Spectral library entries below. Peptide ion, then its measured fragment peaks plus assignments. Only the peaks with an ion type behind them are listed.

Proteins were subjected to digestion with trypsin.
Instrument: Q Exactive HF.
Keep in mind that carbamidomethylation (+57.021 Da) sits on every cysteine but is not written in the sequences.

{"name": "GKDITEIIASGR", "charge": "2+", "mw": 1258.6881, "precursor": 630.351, "mz_array": [102.055,112.087,157.133,169.097,175.120,185.128,186.124,187.144,197.129,215.138,232.140,283.139,301.151,319.172,386.240,390.208,414.235,497.272,503.294,515.280,616.379,621.340,644.322,745.419,757.415,846.467,959.549,1056.568,1074.578], "intensity_array": [6,3,3,10,17,7,57,20,6,11,3,18,50,14,18,31,22,3,30,6,31,14,3,44,8,100,33,3,69], "label": ["imm E","imm R-NH3","int. IA-CO","b(2)-NH3+","y(1)+","int. IA","b(2)+","int. IT-CO","int. IT-H2O","int. IT","y(2)+","b(3)-H2O+","b(3)+","y(3)+","a(4)+","y(4)+","b(4)+","b(5)-H2O+","y(5)+","b(5)+","y(6)+","prec-H2O++","b(6)+","y(7)+","b(7)+","y(8)+","y(9)+","y(10)-H2O+","y(10)+"]}
P(correct): 99%